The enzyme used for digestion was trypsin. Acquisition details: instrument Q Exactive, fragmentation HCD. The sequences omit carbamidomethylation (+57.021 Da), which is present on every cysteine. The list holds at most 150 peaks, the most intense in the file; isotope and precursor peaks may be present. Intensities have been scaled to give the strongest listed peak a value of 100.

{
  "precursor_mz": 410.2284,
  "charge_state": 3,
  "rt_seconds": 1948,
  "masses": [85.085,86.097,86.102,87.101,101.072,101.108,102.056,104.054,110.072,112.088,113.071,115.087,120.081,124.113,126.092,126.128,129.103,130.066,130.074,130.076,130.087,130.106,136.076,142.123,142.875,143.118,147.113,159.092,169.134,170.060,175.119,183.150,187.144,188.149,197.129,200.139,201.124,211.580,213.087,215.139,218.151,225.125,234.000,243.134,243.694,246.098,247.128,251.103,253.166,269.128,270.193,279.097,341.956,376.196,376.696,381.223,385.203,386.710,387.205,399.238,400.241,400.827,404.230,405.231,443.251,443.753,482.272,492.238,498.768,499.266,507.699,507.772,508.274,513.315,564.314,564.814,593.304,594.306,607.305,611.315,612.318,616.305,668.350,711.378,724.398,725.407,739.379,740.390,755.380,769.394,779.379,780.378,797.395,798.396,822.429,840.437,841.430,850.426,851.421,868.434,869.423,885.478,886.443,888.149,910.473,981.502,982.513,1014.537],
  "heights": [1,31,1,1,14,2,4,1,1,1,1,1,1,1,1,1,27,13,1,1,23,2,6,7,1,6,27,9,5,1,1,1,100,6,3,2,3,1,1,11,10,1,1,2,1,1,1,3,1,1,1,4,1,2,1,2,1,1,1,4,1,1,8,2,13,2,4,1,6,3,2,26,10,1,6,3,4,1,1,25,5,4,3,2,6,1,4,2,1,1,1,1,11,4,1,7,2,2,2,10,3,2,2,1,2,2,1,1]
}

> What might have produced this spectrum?
1) TIELRPDWAK: confident, 99%

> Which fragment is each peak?
147.113 → y1
218.151 → y2
404.230 → y3
616.305 → y5
386.710 → y6++
443.251 → y7++
1014.537 → y8
507.772 → y8++
564.314 → y9++
215.139 → b2
129.103 → y1-H2O
130.087 → y1-NH3
200.139 → y2-H2O
201.124 → y2-NH3
387.205 → y3-NH3
755.380 → y6-NH3
498.768 → y8-H2O++
197.129 → b2-H2O
187.144 → a2
213.087 → internal-PD
225.125 → internal-IE-H2O
243.134 → internal-IE
270.193 → internal-LR
381.223 → internal-ELR-H2O
399.238 → internal-ELR
482.272 → internal-LRPD
86.097 → imm(L/I)
101.108 → imm(K)
102.056 → imm(E)
112.088 → imm(R-NH3)
159.092 → imm(W)
87.101 → imm(L/I) M+1
188.149 → a2 M+1
400.241 → internal-ELR M+1
405.231 → y3 M+1
443.753 → y7++ M+1
499.266 → y8-H2O++ M+1
508.274 → y8++ M+1
564.814 → y9++ M+1

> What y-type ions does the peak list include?
y1, y2, y3, y5, y6, y7, y8 and y9.

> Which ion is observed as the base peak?
The identity of the m/z 187.144 peak is a2: the first 2 residues (TI), charge 1+, minus CO.

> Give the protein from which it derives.
Stress-induced-phosphoprotein 1 (STIP1, A0A8V0X7X7, Gallus gallus), residues 71 to 80.

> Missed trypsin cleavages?
Missed cleavages: none.